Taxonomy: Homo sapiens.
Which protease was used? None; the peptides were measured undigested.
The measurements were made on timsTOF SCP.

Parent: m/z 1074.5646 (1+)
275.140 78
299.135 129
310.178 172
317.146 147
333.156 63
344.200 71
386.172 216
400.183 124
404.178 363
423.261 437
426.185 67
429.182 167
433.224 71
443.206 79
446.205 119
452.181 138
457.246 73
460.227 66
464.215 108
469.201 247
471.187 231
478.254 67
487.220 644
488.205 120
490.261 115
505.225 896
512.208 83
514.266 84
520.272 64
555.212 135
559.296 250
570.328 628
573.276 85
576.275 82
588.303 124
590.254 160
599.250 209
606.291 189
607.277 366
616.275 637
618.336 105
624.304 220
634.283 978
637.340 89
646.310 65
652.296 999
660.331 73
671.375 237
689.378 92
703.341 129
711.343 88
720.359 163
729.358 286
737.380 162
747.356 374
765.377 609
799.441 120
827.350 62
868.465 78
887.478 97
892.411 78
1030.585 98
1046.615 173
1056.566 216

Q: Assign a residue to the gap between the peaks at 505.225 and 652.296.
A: The residue matching the gap of 147.071 is phenylalanine (F), residue mass 147.068.

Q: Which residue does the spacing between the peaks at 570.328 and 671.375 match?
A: Gap of 101.047 observed, consistent with residue mass 101.048 for threonine (T).

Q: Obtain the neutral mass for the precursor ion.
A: It is 1073.557 Da, since (m/z − 1.00728) × 1 gives that value.

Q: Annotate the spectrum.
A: y2+ = 310.178, y3+ = 423.261, y4+ = 570.328, y5+ = 671.375, y6+ = 799.441, b4+ = 404.178, b5+ = 505.225, b6+ = 652.296, b7+ = 765.377, y7-H2O+ = 868.465, b4-H2O+ = 386.172, b5-H2O+ = 487.220, b5-NH3+ = 488.205, b6-H2O+ = 634.283, a6+ = 624.304, a7+ = 737.380, internal TSQ-H2O = 299.135, internal TSQ = 317.146, internal SQTF = 464.215, internal QTFI = 490.261

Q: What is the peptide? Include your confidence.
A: STSQTFIYK (near certain, 99%)

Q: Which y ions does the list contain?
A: y2, y3, y4, y5 and y6.